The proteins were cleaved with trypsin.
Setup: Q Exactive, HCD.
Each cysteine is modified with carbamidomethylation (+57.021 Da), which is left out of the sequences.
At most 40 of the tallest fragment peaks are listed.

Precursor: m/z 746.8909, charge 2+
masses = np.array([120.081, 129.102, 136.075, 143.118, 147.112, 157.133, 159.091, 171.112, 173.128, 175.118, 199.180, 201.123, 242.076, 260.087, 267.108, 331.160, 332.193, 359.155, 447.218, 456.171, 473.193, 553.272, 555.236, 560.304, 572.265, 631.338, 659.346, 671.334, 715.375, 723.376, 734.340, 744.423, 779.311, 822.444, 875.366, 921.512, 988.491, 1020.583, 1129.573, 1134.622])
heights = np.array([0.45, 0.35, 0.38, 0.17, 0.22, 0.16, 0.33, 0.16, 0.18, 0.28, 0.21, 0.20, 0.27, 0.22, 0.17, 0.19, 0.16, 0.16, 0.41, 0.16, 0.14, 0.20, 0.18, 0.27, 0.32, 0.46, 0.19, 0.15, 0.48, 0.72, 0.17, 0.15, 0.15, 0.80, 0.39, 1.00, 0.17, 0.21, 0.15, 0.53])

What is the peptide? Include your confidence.
DSGVNVVVGLYAGSR, 0.99

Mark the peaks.
175.118: y1, 553.272: y5, 723.376: y7, 822.444: y8, 921.512: y9, 1020.583: y10, 1134.622: y11, 260.087: b3, 359.155: b4, 473.193: b5, 572.265: b6, 671.334: b7, 242.076: b3-H2O, 456.171: b5-NH3, 555.236: b6-NH3, 331.160: a4, 143.118: internal GL-CO, 171.112: internal GL, 136.075: imm(Y)